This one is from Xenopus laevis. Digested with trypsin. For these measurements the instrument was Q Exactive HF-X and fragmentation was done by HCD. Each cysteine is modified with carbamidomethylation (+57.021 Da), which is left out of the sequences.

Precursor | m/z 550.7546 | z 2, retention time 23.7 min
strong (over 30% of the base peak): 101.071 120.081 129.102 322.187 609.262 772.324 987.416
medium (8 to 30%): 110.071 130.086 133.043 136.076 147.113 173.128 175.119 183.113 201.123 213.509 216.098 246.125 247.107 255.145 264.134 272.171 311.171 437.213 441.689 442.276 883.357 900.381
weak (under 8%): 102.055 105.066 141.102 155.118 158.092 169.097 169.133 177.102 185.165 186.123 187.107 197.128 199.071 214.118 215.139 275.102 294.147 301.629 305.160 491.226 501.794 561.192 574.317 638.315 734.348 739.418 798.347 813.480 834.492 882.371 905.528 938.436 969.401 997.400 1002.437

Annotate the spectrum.
175.119: y1+ +R, 322.187: y2+ +F, 437.213: y3+ +D, 609.262: y5+ +GD, 772.324: y6+ +Y, 900.381: y7+ +Q, 987.416: y8+ +S, 201.123: b2+ +LS, 158.092: y1-NH3+, 305.160: y2-NH3+, 882.371: y7-H2O+, 883.357: y7-NH3+, 441.689: y7-H2O++, 969.401: y8-H2O+, 183.113: b2-H2O+, 311.171: b3-H2O+, 173.128: a2+, 216.098: internal SQ, 101.071: imm(Q), 120.081: imm(F), 136.076: imm(Y)

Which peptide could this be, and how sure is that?
LSQYGDDFR
Estimated confidence: 0.99

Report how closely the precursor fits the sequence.
Theoretical m/z 550.7540; mass error +1.1 ppm.